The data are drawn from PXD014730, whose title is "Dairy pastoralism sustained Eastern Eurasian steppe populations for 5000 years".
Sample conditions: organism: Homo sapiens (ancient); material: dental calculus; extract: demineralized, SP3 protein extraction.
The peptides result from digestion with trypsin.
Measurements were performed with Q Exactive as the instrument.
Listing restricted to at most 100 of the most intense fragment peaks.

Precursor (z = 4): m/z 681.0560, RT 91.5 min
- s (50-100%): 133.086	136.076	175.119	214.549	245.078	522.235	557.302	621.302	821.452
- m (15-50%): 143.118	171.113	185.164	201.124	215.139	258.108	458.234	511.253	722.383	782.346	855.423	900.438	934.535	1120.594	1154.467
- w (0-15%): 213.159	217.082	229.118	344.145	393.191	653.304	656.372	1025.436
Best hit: FREGYEQDEVDEFLDEVVEAM[Oxidation]R, 0.90
Molecular formula: C117H173N29O44S | Monoisotopic mass: 2720.1912 Da | Mass error: +1.4 ppm | Order not fixed by the main ion series: F1-Y5, Q7-D8, V10-V17, A20-M21
Fragment assignments: y1 (175.119) | y3 (393.191) | y4 (522.235) | y5 (621.302) | b5 (653.304) | b6 (782.346) | b8 (1025.436) | b9 (1154.467) | y4-CH4SO (458.234) | y5-CH4SO (557.302) | y6-CH4SO (656.372) | y8-CH4SO (900.438) | internal-DEV (344.145) | immonium Y (136.076)